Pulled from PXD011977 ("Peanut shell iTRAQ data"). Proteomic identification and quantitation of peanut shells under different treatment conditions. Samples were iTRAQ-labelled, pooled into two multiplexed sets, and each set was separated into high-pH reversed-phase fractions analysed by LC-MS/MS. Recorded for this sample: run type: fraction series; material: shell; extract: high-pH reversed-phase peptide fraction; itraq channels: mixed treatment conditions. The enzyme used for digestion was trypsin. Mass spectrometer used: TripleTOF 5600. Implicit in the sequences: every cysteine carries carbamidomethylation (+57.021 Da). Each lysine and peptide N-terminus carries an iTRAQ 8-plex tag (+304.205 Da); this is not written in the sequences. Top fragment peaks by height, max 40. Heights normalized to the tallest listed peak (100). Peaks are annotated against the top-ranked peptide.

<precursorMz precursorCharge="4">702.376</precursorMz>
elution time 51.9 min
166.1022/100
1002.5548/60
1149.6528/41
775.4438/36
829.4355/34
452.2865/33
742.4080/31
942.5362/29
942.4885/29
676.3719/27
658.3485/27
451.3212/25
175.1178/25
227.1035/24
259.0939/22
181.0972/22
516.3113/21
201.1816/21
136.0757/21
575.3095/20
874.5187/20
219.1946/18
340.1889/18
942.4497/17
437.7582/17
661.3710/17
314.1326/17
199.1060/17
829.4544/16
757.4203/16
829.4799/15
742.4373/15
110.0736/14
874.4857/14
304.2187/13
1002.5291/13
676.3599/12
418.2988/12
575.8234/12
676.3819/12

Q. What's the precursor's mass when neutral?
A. M = (m/z − 1.00728) × 4 = 2805.475 Da.

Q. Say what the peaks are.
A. y1 (175.12), y4 (516.31), y6 (742.41), y7 (829.44), y8 (942.54), y15(2+) (829.45), b1 (452.29), b3 (676.37), b4 (775.44), b5 (874.52), b5(2+) (437.76), b6 (1002.55), b7 (1149.65), b3-18 (658.35), b4-18 (757.42), PT-18 internal (181.10), PT internal (199.11), PE internal (227.10), SPE internal (314.13), PEI internal (340.19), H immonium (110.07)

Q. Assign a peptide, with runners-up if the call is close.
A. FHSVVQFMPTVSTVLSPEIVER
How sure: confident, 99%